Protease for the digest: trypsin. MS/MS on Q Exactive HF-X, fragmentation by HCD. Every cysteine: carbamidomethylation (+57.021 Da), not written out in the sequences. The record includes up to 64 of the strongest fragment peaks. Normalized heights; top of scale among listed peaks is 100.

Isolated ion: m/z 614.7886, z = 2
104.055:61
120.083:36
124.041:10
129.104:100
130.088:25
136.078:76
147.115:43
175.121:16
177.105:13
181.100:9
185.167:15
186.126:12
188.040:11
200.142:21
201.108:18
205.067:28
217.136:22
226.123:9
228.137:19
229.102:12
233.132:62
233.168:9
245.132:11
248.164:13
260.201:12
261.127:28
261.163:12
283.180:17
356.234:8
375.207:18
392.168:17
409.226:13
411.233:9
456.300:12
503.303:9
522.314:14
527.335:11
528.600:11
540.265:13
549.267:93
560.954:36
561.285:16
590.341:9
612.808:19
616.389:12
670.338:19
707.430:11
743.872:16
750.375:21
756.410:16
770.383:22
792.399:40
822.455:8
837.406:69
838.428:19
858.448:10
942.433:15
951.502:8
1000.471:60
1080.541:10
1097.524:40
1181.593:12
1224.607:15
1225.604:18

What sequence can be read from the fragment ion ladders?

The 2+ precursor at m/z 614.7886 corresponds to a neutral mass of 1227.563 Da.

y ladder, read from the C-terminal end, beginning with water plus a proton (19.018):
y1 147.115: +128.097 = K
y2 260.201: +113.086 = L/I
y 590.341: +330.140 = a gap (residues unknown)
y 750.375: +160.034 = C(+57.02)
y 837.406: +87.031 = S
y 1000.471: +163.065 = Y
y 1097.524: +97.053 = P
Step from the last y ion to MH+: 131.05 = M

Reading the b ions from the N-terminus, with a proton (1.007) as the start:
b2 229.102: +228.095 = a gap consistent with D + L/I, or E + V, or M + P, or N + N
b3 392.168: +163.066 = Y

Sequence with mass gaps: MPYSC{330.140}LK. L = Leu or Ile.

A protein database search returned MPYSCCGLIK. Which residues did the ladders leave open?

C[Carbamidomethyl]GL weighs 330.136, for the gap of 330.140.
Peptide mass: 1227.545 Da (calculated).

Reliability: secure, 99%
Fragment matches: [(147.115, "y1"), (260.201, "y2"), (590.341, "y5"), (750.375, "y6"), (837.406, "y7"), (1000.471, "y8"), (1097.524, "y9"), (549.267, "y9²⁺"), (229.102, "b2"), (392.168, "b3"), (129.104, "y1-H2O"), (130.088, "y1-NH3"), (540.265, "y9-H2O²⁺"), (201.108, "a2"), (104.055, "imm(M)"), (136.078, "imm(Y)")]
Likely interfering peptide: YPPFSATEEDGKIYAR [z=3] - y1 175.121, b2 261.127, y3 409.226, y4 522.314, y6 707.430, y7 822.455, y8 951.502, y9 1080.541, y10 1181.593